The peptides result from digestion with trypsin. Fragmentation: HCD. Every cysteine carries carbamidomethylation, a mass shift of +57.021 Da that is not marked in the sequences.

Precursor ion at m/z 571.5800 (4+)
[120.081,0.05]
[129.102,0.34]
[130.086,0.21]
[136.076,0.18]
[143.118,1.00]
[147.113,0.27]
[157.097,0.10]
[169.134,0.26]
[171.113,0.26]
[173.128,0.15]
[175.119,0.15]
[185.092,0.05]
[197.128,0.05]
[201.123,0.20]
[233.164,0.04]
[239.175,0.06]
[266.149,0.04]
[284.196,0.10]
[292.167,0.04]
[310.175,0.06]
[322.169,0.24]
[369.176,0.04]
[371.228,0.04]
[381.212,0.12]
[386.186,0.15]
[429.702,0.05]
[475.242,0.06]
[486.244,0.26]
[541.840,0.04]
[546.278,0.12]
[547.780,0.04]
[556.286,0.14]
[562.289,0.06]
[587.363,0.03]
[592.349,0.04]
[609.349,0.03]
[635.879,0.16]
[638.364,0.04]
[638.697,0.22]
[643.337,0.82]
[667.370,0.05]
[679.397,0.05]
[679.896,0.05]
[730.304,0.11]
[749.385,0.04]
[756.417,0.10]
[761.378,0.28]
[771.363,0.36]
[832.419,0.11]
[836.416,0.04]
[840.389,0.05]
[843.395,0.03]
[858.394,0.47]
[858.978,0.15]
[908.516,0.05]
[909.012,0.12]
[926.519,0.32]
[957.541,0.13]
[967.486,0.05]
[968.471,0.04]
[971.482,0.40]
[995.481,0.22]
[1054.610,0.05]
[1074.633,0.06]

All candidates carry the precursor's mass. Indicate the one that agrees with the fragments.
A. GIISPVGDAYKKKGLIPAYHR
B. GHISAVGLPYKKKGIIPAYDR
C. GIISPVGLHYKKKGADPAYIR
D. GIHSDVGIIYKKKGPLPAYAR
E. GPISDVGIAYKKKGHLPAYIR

A. Series b and y, matched ions: 16 for A, 2 for B, 8 for C, 2 for D and 4 for E.

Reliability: high
Explained peaks: 143.118 [a2] | 643.337 [y5] | 926.519 [y8] | 171.113 [b2] | 322.169 [y5 2+] | 136.076 [Y immonium] | 858.978 [y15 2+] | 175.119 [y1] | 546.278 [y4] | 284.196 [b3] | 756.417 [y6] | 475.242 [y3] | 1054.610 [y9] | 679.896 [b13 2+ iso1] | 908.516 [y16 2+] | 679.397 [b13 2+] | 667.370 [y18 3+] | 369.176 [internal PVGD] | 638.364 [y17 3+] | 371.228 [b4]